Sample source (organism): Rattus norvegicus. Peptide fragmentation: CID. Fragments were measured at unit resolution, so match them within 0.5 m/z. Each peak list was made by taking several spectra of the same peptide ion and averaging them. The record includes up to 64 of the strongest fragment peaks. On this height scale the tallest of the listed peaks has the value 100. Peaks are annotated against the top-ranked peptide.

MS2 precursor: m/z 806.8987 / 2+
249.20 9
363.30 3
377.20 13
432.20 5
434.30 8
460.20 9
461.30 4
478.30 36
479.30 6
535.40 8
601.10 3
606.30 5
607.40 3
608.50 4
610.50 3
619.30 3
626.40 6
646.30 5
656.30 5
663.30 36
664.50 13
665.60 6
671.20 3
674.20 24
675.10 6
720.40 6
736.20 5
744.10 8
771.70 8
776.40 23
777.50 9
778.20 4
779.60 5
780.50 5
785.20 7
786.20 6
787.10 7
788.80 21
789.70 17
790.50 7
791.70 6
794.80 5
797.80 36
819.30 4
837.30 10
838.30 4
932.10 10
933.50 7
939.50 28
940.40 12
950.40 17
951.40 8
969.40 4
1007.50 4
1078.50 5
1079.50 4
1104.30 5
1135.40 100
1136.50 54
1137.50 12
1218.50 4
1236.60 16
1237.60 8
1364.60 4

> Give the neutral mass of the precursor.
Neutral mass = 2 × (m/z − 1.00728) = 1611.783 Da.

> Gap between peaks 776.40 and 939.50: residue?
The spacing comes out at 163.10. That corresponds to tyrosine (Y), residue mass 163.06.

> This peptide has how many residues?
15 residues.

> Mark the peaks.
| m/z | ion |
|---|---|
| 363.30 | y3 |
| 434.30 | y4 |
| 535.40 | y5 |
| 606.30 | y6 |
| 663.30 | y7 |
| 776.40 | y8 |
| 939.50 | y9 |
| 1135.40 | y11 |
| 1236.60 | y12 |
| 1364.60 | y13 |
| 249.20 | b2 |
| 377.20 | b3 |
| 478.30 | b4 |
| 674.20 | b6 |
| 837.30 | b7 |
| 950.40 | b8 |
| 1007.50 | b9 |
| 1078.50 | b10 |
| 1218.50 | y12-H2O |
| 460.20 | b4-H2O |
| 656.30 | b6-H2O |
| 819.30 | b7-H2O |
| 933.50 | b8-NH3 |
| 797.80 | precursor-H2O^2+ |
| 479.30 | b4 isotope |
| 675.10 | b6 isotope |
| 777.50 | y8 isotope |
| 838.30 | b7 isotope |
| 940.40 | y9 isotope |
| 951.40 | b8 isotope |
| 1079.50 | b10 isotope |
| 1136.50 | y11 isotope |
| 1237.60 | y12 isotope |

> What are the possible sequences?
Q[-17.0265]HQTPVYLGATAGMR
ID confidence: 99%
Runners-up: none

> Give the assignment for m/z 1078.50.
The ion b10 accounts for m/z 1078.50: the first 10 residues (QHQTPVYLGA), charge 1+.